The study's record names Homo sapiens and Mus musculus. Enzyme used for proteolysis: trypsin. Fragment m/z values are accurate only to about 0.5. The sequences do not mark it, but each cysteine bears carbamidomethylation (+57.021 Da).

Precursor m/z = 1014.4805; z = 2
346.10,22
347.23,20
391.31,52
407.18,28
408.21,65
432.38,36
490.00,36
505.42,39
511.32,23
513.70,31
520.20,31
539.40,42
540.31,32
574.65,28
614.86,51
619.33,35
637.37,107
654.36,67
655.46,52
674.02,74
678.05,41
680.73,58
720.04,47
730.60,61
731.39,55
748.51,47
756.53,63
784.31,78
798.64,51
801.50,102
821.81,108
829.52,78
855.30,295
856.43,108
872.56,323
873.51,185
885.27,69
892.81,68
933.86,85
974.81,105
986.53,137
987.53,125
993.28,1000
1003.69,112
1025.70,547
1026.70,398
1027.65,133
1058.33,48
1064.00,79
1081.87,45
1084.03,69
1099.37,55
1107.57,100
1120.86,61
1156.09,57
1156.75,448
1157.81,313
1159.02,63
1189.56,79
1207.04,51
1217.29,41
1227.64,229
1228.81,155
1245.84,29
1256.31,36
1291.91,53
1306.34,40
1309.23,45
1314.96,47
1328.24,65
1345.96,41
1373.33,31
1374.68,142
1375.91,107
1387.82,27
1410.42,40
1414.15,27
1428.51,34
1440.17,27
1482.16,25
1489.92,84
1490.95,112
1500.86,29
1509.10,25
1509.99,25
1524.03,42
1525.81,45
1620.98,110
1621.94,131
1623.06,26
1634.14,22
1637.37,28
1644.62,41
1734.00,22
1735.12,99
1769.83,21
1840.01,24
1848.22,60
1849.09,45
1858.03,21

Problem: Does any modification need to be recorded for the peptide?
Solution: Yes, this peptide has carbamylation on the N-terminus.

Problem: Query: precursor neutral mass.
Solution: A neutral mass of 2026.946 Da follows from (m/z − 1.00728) × 2.

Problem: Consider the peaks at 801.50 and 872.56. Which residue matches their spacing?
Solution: Subtraction gives 71.06, which matches the residue mass of alanine (A) (71.04).

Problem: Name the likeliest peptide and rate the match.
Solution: (+43.01)-HNIMDFAMPYFIQVMK
Probability: 0.90
Next best: none close

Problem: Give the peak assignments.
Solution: 1025.70 (y8); 1156.75 (y9); 1026.70 (y8 13C); 872.56 (b7); 1157.81 (y9 13C); 855.30 (b7-NH3); 1227.64 (y10); 873.51 (b7 13C); 1228.81 (y10 13C); 1374.68 (y11); 986.53 (b8-NH3); 1621.94 (y13 13C); 1003.69 (b8); 1620.98 (y13); 856.43 (b7-NH3 13C); 637.37 (b5-NH3); 801.50 (b6); 1489.92 (y12); 784.31 (b6-NH3); 654.36 (b5); 408.21 (b3); 391.31 (b3-NH3); 748.51 (y6-NH3); 539.40 (b4); 505.42 (y4); 511.32 (a4)

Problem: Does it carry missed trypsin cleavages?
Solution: No.